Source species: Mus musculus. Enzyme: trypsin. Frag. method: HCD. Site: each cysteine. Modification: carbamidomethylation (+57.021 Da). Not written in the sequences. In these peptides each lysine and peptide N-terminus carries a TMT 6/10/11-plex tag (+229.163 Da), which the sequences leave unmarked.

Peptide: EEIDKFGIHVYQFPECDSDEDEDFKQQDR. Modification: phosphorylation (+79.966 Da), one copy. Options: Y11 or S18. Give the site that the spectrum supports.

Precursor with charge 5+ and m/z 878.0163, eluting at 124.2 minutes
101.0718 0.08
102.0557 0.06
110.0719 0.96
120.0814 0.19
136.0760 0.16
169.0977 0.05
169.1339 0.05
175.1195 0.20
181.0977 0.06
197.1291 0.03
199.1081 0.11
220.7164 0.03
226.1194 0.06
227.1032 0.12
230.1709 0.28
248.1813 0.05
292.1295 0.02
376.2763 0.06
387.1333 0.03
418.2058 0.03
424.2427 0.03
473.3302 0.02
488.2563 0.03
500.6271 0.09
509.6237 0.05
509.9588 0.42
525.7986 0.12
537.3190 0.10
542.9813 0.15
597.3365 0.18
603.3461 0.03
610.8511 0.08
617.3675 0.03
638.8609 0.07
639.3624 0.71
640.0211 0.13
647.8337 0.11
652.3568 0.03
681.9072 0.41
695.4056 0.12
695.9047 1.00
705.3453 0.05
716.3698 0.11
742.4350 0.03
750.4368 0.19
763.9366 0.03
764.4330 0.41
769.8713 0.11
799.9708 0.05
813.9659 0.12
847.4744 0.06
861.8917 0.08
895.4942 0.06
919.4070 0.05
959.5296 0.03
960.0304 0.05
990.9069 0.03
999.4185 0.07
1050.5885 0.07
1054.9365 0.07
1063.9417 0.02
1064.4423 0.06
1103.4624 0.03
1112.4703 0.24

On the basis of b11+++ at 597.3365, b12+++ at 640.0211 and b11++ at 895.4942, the site that fits is S18, not Y11. The position is S18, as in EEIDKFGIHVYQFPECDS[Phospho]DEDEDFKQQDR.

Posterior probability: 0.99
Interpreted peaks: y1 +R at 175.1195; y3 +QD at 418.2058; y6 +FKQ at 1050.5885; y6++ at 525.7986; y8++ +ED at 647.8337; y9++ +D at 705.3453; y10++ +E at 769.8713; y21+++ at 999.4185; b2 +EE at 488.2563; b4 +ID at 716.3698; b5++ +K at 537.3190; b6++ +F at 610.8511; b7++ +G at 639.3624; b8++ +I at 695.9047; b9++ +H at 764.4330; b9+++ at 509.9588; b10++ +V at 813.9659; b10+++ at 542.9813; b11++ +Y at 895.4942; b11+++ at 597.3365; b12++ +Q at 959.5296; b12+++ at 640.0211; y12-H3PO4++ at 861.8917; y13-H3PO4++ at 919.4070; y15-H3PO4++ at 1063.9417; y16-H3PO4++ at 1112.4703; int(PE-CO) at 199.1081; int(PE) at 227.1032; int(YQ) at 292.1295; int(PEC) at 387.1333; Q immonium at 101.0718; E immonium at 102.0557; H immonium at 110.0719; F immonium at 120.0814; Y immonium at 136.0760; intact tag at 230.1709; b12++ isotope at 960.0304